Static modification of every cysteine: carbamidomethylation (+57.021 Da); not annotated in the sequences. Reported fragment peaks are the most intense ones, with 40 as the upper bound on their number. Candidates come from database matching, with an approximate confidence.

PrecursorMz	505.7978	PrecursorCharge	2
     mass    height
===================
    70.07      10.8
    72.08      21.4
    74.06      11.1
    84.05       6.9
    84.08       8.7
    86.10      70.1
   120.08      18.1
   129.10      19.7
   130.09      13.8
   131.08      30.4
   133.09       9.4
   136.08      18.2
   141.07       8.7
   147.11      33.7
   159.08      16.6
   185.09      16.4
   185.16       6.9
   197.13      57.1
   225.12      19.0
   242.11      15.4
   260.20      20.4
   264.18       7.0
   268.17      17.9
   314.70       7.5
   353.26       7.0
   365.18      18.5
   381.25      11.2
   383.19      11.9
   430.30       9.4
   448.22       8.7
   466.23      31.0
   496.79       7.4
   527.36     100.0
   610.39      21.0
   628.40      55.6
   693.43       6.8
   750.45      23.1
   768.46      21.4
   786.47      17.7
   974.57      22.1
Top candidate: [Gln->pyro-Glu]-QIGTTPGLLK
Match probability: 99%
Mods: cyclisation to pyroglutamate on the N-terminus
Theoretical neutral mass: 1009.5808 Da
Intensity explained: 79%
Bond coverage: 6 of 9
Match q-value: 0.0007
Stretches of unproven order: Q1-I2, G3-T4, G7-L8
Peak annotations:
y1 147.11
y2 260.20
y4 430.30
y5 527.36
y5 2+ 264.18
y6 628.40
y6 2+ 314.70
y8 786.47
b2 225.12
b4 383.19
y1-H2O 129.10
y1-NH3 130.09
y6-H2O 610.39
y8-H2O 768.46
b4-H2O 365.18
b5-H2O 466.23
a1 84.05
a2 197.13
precursor-H2O 2+ 496.79
GT-CO internal 131.08
GT-H2O internal 141.07
GT internal 159.08
PGL internal 268.17
PGLL internal 381.25
P immonium 70.07
T immonium 74.06
K-NH3 immonium 84.08
L/I immonium 86.10

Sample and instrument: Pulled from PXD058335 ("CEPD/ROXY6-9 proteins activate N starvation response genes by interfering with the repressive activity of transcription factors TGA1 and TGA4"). Taxon: Arabidopsis thaliana. Sample conditions: strain: Col-0; material: root; treatment: biotin 150 µM, 1 h; extract: streptavidin pull-down of biotinylated proteins. The enzyme used for digestion was trypsin. Instrument for these spectra: Q Exactive HF. Where isotope peaks gave a fragment's charge, it was converted to its singly charged m/z.